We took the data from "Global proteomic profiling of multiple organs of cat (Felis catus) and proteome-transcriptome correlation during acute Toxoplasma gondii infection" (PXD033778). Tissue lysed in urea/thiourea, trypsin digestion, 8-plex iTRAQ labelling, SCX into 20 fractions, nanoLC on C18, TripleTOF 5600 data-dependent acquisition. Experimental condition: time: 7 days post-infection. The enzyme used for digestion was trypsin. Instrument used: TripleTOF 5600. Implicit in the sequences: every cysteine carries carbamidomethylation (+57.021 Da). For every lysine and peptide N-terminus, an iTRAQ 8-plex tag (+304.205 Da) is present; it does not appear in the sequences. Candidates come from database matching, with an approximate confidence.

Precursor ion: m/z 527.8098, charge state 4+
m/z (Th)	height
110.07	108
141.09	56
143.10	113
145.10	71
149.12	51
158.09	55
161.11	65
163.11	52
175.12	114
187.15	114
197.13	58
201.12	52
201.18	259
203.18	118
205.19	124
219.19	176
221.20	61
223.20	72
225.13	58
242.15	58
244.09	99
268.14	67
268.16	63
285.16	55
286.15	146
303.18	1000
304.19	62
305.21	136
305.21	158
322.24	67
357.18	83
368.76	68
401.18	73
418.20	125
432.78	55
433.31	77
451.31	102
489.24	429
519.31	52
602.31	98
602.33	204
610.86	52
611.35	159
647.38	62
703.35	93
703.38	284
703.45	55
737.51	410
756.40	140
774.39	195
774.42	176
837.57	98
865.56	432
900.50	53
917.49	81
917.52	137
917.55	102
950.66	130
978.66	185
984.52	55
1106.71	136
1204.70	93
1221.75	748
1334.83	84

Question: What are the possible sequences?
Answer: KQLQDIATLADQR (confidence 99%)

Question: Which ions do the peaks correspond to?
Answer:
m/z 158.09: y1-NH3
m/z 175.12: y1
m/z 242.15: internal QL
m/z 244.09: internal QD
m/z 286.15: y2-NH3
m/z 303.18: y2
m/z 305.21: whole tag
m/z 357.18: internal LQD
m/z 401.18: y3-NH3
m/z 418.20: y3
m/z 489.24: y4
m/z 602.33: y5
m/z 703.38: y6
m/z 703.45: b7++
m/z 737.51: b1
m/z 756.40: y7-H2O
m/z 774.42: y7
m/z 837.57: a2
m/z 865.56: b2
m/z 950.66: a3
m/z 978.66: b3
m/z 984.52: y9-H2O
m/z 1106.71: b4
m/z 1204.70: b5-NH3
m/z 1221.75: b5
m/z 1334.83: b6

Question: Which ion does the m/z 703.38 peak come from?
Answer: The ion at m/z 703.38 is y6, corresponding to the last 6 residues (TLADQR), charge 1+.

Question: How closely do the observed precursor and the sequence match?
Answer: The error is -5.2 ppm relative to the theoretical m/z of 527.8125.

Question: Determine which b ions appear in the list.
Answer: b1, b2, b3, b4, b5, b6 and b7.

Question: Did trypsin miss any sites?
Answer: 1 altogether: after K1.